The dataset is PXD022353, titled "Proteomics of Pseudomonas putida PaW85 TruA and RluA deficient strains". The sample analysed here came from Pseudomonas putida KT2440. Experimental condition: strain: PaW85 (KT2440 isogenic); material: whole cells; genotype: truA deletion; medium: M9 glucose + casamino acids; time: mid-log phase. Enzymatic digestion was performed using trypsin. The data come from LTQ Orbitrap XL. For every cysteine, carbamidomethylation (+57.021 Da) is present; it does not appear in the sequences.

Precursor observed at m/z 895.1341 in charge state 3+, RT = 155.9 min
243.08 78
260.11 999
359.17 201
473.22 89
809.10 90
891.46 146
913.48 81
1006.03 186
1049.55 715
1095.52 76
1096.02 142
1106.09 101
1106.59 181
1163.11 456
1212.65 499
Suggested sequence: MQVNISGQHVEVTQPLRDYVLEK (very likely)
Calculated mass: 2682.3799 Da
Intensity explained: 87%
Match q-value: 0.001
Observed mass: 2682.380 Da
Stretches of unproven order: M1-Q2, G7-K23
Ion assignments: {"260.11": "b2", "1049.55": "y18++", "1212.65": "y21++", "1163.11": "y20++", "359.17": "b3", "1006.03": "y17++", "1106.59": "y19++ isotope", "1106.09": "y19++", "473.22": "b4", "243.08": "b2-NH3"}